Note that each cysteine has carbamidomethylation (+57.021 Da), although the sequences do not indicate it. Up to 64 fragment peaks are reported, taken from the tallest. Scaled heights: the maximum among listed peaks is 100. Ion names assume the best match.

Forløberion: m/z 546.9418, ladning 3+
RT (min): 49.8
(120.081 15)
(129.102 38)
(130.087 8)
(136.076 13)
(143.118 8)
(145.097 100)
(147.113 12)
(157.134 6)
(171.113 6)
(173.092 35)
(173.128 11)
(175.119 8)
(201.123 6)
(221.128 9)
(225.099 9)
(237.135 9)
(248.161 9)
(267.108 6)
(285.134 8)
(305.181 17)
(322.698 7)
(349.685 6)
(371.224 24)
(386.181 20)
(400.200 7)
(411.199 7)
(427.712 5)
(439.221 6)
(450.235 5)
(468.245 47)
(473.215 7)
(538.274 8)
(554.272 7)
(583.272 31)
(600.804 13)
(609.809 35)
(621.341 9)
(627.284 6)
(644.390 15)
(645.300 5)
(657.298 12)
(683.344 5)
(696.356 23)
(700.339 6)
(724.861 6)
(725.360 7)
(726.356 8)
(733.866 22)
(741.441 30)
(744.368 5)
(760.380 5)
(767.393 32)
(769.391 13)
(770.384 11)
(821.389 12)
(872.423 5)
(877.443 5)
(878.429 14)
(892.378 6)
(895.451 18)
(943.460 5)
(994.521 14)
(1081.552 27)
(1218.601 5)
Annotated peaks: y1 +K (147.11); y2 +T (248.16); y3 +G (305.18); y4 +Y (468.25); y5 +D (583.27); y6 +L (696.36); y7 +A (767.39); y8 +Q (895.45); y9 +V (994.52); y10 +S (1081.55); y11 +H (1218.60); y11^2+ (609.81); y12^2+ +F (683.34); y13^2+ +T (733.87); y14^2+ +A (769.39); b2 +TA (173.09); b6 (645.30); b7 +V (744.37); b8 +Q (872.42); b9 +A (943.46); y1-H2O (129.10); y1-NH3 (130.09); y4-H2O (450.24); y8-H2O (877.44); y8-NH3 (878.43); y8-H2O^2+ (439.22); y11-H2O^2+ (600.80); y13-H2O^2+ (724.86); y13-NH3^2+ (725.36); y14-H2O^2+ (760.38); b6-H2O (627.28); b7-H2O (726.36); b8-H2O^2+ (427.71); a2 (145.10); internal-HS (225.10); internal-FH (285.13); internal-TFH (386.18); internal-TFHS (473.22); immonium F (120.08); immonium Y (136.08)
Candidate: TATFHSVQALDYGTK, probability 0.99
Modified residues: none
Elemental formula: C73H111N19O24
Theoretical neutral mass: 1637.8049 Da
Mass error: -0.8 ppm
Explained intensity: 74%
Bond coverage: 14 of 14
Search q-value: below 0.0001
Protein match: Succinate--CoA ligase [ADP-forming] subunit alpha (sucD, A0ABX6EH65)
Residues the ladder does not order: none
Probably co-isolated: HETFAALKPPFKPR (3+), giving y1 (175.12); b2 (267.11); y5 (644.39); b6 (657.30); y6 (741.44); b7 (770.38)

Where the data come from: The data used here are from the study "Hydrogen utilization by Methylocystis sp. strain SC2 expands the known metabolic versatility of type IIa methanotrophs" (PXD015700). This sample is of Methylocystis hydrogenophila origin. The sample: strain: SC2; material: cells. The peptides result from digestion with trypsin. The mass spectrometer was Q Exactive.